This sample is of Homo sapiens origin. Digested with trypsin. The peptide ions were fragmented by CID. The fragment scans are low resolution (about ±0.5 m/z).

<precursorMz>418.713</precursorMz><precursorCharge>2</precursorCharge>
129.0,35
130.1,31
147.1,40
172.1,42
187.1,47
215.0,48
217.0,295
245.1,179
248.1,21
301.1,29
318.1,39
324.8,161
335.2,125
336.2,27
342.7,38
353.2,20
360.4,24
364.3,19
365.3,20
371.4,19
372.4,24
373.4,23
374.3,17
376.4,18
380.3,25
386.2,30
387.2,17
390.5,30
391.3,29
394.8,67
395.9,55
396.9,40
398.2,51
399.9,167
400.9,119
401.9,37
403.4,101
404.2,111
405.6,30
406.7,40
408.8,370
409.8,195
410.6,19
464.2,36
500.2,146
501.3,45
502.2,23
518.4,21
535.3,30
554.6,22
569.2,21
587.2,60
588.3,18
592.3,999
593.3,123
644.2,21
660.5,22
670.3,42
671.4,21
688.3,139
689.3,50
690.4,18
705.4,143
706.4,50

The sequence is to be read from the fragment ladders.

The neutral mass calculated from the precursor m/z 418.713 and charge 2+ is 835.411 Da.

Reading from the C-terminal end, the y series starts at water plus a proton (19.018):
y1 147.1: +128.1 = K/Q
y2 248.1: +101.0 = T
y3 335.2: +87.1 = S
y4 464.2: +129.0 = E
y5 535.3: +71.1 = A
y6 592.3: +57.0 = G
y7 705.4: +113.1 = L/I
Remainder from the last y ion to MH+: 131.0 = M

The matched peptide reads MLGAESTK and has a calculated mass of 835.411 Da. These steps cannot tell L from I or K from Q.

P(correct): 99%
Interpreted peaks: 147.1 -> y1+, 248.1 -> y2+, 335.2 -> y3+, 464.2 -> y4+, 535.3 -> y5+, 592.3 -> y6+, 705.4 -> y7+, 245.1 -> b2+, 318.1 -> y3-NH3+, 688.3 -> y7-NH3+, 217.0 -> a2+, 593.3 -> y6+ 13C, 689.3 -> y7-NH3+ 13C, 706.4 -> y7+ 13C